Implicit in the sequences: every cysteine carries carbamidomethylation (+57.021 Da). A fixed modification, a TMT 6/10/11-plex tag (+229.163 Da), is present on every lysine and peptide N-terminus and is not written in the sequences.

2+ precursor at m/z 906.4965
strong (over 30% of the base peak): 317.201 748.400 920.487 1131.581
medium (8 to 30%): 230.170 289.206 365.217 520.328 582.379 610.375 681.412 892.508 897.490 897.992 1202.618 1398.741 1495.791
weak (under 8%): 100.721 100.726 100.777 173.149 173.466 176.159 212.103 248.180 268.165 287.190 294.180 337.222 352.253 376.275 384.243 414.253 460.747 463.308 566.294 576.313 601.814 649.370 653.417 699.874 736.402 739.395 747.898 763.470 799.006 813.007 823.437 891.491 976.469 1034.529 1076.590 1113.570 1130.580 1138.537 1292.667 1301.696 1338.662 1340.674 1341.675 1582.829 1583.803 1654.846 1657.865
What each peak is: {"y1": 376.275, "y2": 463.308, "y3": 520.328, "y4": 649.370, "y5": 736.402, "y6": 823.437, "y7": 920.487, "y7++": 460.747, "y8": 1034.529, "y9": 1131.581, "y9++": 566.294, "y10": 1202.618, "y10++": 601.814, "y11": 1301.696, "y12": 1398.741, "y12++": 699.874, "y13": 1495.791, "y13++": 748.400, "b1": 317.201, "b2": 414.253, "b4": 610.375, "b5": 681.412, "b7": 892.508, "b9": 1076.590, "b11": 1292.667, "y9-H2O": 1113.570, "y13-H2O++": 739.395, "a1": 289.206, "a4": 582.379, "a5": 653.417, "prec-H2O++": 897.490, "prec-NH3++": 897.992, "int PN": 212.103, "int PVA": 268.165, "int PPV": 294.180, "int PPVA": 365.217, "int PPVAPN": 576.313, "tag ion": 230.170}
ID: SPPVAPNPSSEGSK (prob. 99%)
Monoisotopic mass: 1810.9831 Da; Precursor error: -2.6 ppm; Backbone bonds with an ion: 13 of 13; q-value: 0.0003; Species: Chaetomium thermophilum; Precursor neutral mass: 1810.978 Da; Residues whose order the peaks leave open: none

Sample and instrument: In terms of species, the sample is from Thermochaetoides thermophila. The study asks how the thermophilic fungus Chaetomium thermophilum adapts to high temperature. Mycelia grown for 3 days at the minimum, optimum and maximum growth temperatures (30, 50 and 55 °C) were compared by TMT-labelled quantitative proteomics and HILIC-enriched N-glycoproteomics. Experimental condition: strain: CGMCC 3.17990; material: mycelium; medium: CCM medium; time: 3 days growth; temperature: 30, 50 and 55 °C mixed in one TMT set; fraction: 18. Enzyme used for proteolysis: trypsin. Which instrument and fragmentation? Q Exactive Plus and HCD.